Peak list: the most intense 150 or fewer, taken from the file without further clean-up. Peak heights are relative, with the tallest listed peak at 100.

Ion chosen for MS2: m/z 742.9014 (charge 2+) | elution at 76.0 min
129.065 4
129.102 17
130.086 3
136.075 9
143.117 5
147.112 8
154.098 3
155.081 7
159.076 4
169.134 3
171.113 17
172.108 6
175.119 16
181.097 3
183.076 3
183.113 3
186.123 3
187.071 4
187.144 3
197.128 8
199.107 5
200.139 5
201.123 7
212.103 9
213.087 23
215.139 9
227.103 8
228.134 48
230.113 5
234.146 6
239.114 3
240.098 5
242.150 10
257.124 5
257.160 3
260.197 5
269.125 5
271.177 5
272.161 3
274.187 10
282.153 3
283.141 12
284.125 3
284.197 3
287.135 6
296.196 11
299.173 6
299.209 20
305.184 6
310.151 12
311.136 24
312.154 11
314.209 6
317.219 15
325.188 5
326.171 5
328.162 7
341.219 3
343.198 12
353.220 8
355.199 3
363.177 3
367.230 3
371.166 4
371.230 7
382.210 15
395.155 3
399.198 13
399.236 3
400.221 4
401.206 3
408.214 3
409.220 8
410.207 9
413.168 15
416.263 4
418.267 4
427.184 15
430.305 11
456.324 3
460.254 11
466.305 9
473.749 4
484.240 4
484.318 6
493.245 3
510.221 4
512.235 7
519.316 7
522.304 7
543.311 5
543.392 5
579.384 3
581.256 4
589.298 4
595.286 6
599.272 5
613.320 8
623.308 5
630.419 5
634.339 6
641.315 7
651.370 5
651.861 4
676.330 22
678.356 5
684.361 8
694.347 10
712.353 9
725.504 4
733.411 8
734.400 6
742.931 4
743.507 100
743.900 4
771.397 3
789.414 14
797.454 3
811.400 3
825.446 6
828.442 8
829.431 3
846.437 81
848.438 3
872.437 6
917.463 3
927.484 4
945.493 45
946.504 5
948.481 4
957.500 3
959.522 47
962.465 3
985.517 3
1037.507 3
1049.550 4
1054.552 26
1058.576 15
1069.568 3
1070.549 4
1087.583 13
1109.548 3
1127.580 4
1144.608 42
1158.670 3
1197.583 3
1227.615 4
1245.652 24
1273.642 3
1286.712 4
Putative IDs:
#1 QAGAVLPDVDTLASK	almost certain
Calculated mass: 1483.7882 Da
Precursor mass error: +0.0 ppm
Share of listed intensity explained: 17%
Neutral mass: 1483.788 Da
Peaks accounted for: y9 = 945.493 | b4-NH3 = 311.136 | y1-H2O = 129.102 | y10 = 1058.576 | b4-H2O = 310.151 | b5-NH3 = 410.207 | y1 = 147.112 | b5-H2O = 409.220 | y7 = 733.411 | b4 = 328.162 | y5 = 519.316 | b6-H2O = 522.304 | y6 = 634.339 | a2 = 172.108 | y2 = 234.146 | y3 = 305.184 | b3 = 257.124 | b3-NH3 = 240.098 | y9 13C = 946.504 | y4 = 418.267 | b10-H2O = 948.481 | y9-H2O = 927.484 | b2-NH3 = 183.076 | b3-H2O = 239.114 | y1-NH3 = 130.086 | y8 = 848.438
Further peaks fit a co-eluting peptide: GALTGQLGLSEGEVR (2+), giving b2 = 129.065 | y1 = 175.119 | b3 = 242.150 | y2 = 274.187 | b4 = 343.198 | b5 = 400.221 | y4 = 460.254 | y5 = 589.298 | y6 = 676.330 | y7 = 789.414 | y8 = 846.437 | y9 = 959.522 | y10 = 1087.583 | y12 = 1245.652

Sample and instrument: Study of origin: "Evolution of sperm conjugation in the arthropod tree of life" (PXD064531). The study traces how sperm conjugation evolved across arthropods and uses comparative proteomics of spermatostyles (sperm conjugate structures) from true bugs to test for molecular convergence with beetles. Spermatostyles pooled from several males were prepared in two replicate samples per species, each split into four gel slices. Sample conditions: organism: Cuerna striata; material: spermatostyles (pooled from several males); extract: SDS-PAGE gel slice, in-gel tryptic digest; fraction: gel slice 2. The peptides come from proteins digested with trypsin. Acquisition instrument: Orbitrap Fusion Lumos.